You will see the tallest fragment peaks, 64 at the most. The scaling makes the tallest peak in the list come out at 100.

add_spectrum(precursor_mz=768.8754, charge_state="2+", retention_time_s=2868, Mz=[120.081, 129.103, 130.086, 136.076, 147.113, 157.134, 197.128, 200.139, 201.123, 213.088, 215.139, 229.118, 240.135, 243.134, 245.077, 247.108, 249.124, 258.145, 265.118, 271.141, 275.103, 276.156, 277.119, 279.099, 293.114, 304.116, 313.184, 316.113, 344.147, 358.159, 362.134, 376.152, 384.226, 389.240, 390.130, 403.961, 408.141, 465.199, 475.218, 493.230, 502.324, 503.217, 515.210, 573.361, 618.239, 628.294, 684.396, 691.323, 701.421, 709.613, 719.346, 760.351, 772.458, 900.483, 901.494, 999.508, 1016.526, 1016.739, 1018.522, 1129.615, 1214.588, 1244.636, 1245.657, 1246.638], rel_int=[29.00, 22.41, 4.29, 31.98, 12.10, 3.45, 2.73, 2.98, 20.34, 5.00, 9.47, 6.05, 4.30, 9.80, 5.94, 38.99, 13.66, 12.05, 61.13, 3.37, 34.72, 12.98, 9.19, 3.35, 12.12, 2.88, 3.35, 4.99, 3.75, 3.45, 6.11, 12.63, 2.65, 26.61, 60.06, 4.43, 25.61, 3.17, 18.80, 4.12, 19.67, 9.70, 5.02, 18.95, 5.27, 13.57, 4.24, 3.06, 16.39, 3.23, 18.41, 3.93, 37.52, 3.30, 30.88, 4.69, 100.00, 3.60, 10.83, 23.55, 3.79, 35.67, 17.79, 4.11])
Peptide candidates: {"EYDIDEAQALLEK": 0.99}
Modifications: none | Formula: C67H105N15O26 | Mass error: +0.5 ppm | Cleavages seen: 11 of 12 | Protein: Prefoldin subunit 3 (VBP1, P61758) | Species: Homo sapiens
Fragment annotation: 1016.526 (y9) | 265.118 (a2) | 390.130 (b3-H2O) | 772.458 (y7) | 1244.636 (y11) | 275.103 (b2-H2O) | 136.076 (imm(Y)) | 901.494 (y8) | 389.240 (y3) | 408.141 (b3) | 1129.615 (y10) | 129.103 (y1-H2O) | 201.123 (internal DI-CO) | 502.324 (y4) | 573.361 (y5) | 701.421 (y6) | 276.156 (y2) | 293.114 (b2) | 147.113 (y1) | 258.145 (y2-H2O) | 243.134 (internal LE) | 503.217 (b4-H2O) | 215.139 (internal LE-CO) | 229.118 (internal DI) | 245.077 (internal DE) | 618.239 (b5-H2O) | 316.113 (internal DEA) | 999.508 (y9-NH3) | 130.086 (y1-NH3) | 684.396 (y6-NH3) | 344.147 (internal DID) | 358.159 (internal IDE) | 271.141 (internal AQA) | 279.099 (internal YD) | 384.226 (internal AQAL)

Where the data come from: Taxon: Homo sapiens. Fragmentation was carried out by HCD.